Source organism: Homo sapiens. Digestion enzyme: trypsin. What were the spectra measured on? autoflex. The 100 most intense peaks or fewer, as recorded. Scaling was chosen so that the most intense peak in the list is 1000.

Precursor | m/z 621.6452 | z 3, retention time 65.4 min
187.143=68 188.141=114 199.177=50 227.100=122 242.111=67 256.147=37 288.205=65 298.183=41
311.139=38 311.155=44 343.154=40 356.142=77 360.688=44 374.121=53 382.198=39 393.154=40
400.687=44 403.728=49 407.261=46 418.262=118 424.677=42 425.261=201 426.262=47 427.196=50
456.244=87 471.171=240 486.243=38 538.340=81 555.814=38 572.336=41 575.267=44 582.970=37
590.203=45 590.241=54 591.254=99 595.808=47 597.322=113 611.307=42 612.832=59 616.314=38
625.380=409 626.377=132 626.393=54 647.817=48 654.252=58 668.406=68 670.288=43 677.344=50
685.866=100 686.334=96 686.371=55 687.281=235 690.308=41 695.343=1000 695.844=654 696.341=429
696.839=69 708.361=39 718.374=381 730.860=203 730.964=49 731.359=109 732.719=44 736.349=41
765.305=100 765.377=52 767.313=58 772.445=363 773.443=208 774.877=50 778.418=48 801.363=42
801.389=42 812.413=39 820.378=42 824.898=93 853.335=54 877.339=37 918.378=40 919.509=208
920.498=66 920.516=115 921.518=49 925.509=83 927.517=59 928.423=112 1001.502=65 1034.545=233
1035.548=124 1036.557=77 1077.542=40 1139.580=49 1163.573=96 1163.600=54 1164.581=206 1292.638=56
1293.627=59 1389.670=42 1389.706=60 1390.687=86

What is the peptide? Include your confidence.
TLTSAPEEDFFSIHIR
ID confidence: very high, 99%

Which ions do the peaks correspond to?
m/z 695.34: y11++
m/z 695.84: y11++ isotope
m/z 696.34: y11++ 2nd isotope
m/z 625.38: y5
m/z 772.45: y6
m/z 471.17: int PEED
m/z 1034.55: y8
m/z 919.51: y7
m/z 773.44: y6 isotope
m/z 730.86: y12++
m/z 425.26: y3
m/z 1035.55: y8 isotope
m/z 920.52: y7 isotope
m/z 731.36: y12++ isotope
m/z 765.31: int PEEDFF
m/z 686.33: y11-H2O++
m/z 1163.57: y9
m/z 824.90: y14++
m/z 456.24: b5-H2O
m/z 538.34: y4
m/z 1036.56: y8 2nd isotope
m/z 356.14: int PEE
m/z 696.84: y11++ 3rd isotope
m/z 187.14: a2
m/z 288.21: y2
m/z 1292.64: y10
m/z 374.12: int EED
m/z 765.38: y13-H2O++
m/z 921.52: y7 2nd isotope
m/z 426.26: y3 isotope
m/z 1389.67: y11

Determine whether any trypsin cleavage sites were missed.
It has none.